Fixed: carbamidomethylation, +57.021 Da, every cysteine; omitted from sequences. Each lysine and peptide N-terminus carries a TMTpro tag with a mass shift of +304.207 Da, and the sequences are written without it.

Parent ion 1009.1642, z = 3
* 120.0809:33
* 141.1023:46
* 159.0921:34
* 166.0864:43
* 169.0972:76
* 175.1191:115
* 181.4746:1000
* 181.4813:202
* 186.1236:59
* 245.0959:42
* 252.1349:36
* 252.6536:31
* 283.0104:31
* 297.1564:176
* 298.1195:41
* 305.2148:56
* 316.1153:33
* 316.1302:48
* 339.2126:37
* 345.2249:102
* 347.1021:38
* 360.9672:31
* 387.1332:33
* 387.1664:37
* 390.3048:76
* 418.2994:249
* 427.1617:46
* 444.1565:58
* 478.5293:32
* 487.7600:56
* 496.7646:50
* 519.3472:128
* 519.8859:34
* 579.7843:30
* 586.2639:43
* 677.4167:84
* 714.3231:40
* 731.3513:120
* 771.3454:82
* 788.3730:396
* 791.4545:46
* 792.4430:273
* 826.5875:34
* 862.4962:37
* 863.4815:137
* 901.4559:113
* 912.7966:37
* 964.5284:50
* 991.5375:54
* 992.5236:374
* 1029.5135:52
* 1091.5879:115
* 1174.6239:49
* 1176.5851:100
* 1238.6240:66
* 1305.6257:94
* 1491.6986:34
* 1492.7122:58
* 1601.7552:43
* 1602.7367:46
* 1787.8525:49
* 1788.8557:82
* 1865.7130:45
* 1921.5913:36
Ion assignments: 788.37 y7; 992.52 b7; 792.44 b5; 418.30 b1; 297.16 int. PAQ; 863.48 b6; 519.35 b2; 731.35 y6; 1091.59 b8; 175.12 y1; 901.46 y8; 345.22 y3; 1176.59 y10; 1305.63 y11; 677.42 b4; 771.35 y7-NH3; 1788.86 y15+i; 390.30 a1; 169.10 int. PA; 1238.62 b9; 444.16 int. GPCE; 1492.71 y12+i; 305.21 whole tag; 1029.51 y9; 964.53 a7; 1787.85 y15; 1174.62 b9-CH4SO; 316.13 int. WE; 1602.74 y13-NH3; 141.10 int. PA-CO; 1601.76 y13-H2O; 245.10 int. M(ox)P; 298.12 int. WE-H2O; 714.32 y6-NH3; 347.10 int. CEG; 159.09 Imm-W; 1491.70 y12; 387.13 int. PCE; 120.08 Imm-F; 316.12 int. N(deam)AE
Hits:
  ITGTN(deam)AEVM(ox)PAQWEFQIGPCEGIR [0.98]
Precursor error: +2.0 ppm
Explained intensity: 65%
Bond coverage: 17 of 23
From protein: Glutamine synthetase (Glul, P15105)
Protein positions: 190-213
Measured neutral mass: 3024.471 Da
Order not shown by the fragments: G3-T4, P10-Q12, P19-E21, G22-I23

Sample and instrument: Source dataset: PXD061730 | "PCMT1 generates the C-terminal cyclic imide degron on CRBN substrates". Species listed for the study: Homo sapiens and Mus musculus. Experimental condition: run type: fraction series; material: hippocampus; tmt channels: wild type and Crbn knockout mice (4 each); fraction: 10. Protein cleavage by trypsin. Acquisition: HCD on Orbitrap Eclipse.